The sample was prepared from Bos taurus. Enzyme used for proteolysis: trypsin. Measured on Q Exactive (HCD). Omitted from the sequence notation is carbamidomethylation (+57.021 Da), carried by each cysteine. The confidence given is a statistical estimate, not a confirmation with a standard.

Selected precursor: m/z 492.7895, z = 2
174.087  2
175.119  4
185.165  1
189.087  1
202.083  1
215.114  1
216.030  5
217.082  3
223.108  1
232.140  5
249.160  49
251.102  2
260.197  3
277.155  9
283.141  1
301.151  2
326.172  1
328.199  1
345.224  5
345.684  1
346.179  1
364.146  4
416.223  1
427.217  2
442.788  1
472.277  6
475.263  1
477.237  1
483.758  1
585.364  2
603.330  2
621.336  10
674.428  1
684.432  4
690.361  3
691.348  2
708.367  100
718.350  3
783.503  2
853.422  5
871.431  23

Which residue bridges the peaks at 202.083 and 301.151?
Gap: 99.068 | Match: valine (V) | Residue mass: 99.068

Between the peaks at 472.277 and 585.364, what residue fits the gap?
For a gap of 113.087, the match is leucine or isoleucine (L/I), with residue mass 113.084.

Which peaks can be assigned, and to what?
y4 472.28, y6 684.43, y2 260.20, y7 783.50, b3 301.15, a2 174.09, y5 585.36, internal-IPD 326.17, b2 202.08, b3-H2O 283.14

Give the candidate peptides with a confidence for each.
NSVVIPDLK (99%)

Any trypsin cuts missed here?
Missed sites: 0.